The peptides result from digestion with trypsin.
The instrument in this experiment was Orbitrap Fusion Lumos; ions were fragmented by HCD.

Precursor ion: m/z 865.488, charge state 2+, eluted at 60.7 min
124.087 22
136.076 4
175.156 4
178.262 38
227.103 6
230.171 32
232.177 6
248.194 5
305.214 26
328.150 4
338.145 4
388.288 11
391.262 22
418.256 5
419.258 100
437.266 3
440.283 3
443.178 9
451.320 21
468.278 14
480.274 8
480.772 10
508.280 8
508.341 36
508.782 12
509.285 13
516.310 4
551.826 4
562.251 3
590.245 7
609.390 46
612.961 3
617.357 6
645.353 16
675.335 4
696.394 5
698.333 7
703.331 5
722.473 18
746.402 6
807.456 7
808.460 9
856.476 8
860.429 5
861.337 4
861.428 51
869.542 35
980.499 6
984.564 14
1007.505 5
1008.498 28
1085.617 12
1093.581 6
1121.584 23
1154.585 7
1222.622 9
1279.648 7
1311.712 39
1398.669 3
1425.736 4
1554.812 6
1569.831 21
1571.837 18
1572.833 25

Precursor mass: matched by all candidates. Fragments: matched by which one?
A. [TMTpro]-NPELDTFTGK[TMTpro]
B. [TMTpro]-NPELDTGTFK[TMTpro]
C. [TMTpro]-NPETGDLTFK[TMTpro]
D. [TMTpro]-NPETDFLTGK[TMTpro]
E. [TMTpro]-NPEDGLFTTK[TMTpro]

[TMTpro]-NPETDFLTGK[TMTpro], choice D. How many b and y ions does each candidate match? 11 for A, 7 for B, 9 for C, 17 for D and 7 for E.

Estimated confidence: 0.99
Annotation:
451.32 y1
508.34 y2
609.39 y3
722.47 y4
869.54 y5
984.56 y6
1085.62 y7
1311.71 y9
419.26 b1
516.31 b2
645.35 b3
746.40 b4
861.43 b5
1008.50 b6
1121.58 b7
1222.62 b8
1279.65 b9
391.26 a1
617.36 a3
980.50 a6
1093.58 a7
856.48 parent-H2O++
227.10 internal PE
328.15 internal PET
443.18 internal PETD
590.25 internal PETDF
703.33 internal PETDFL
305.21 intact tag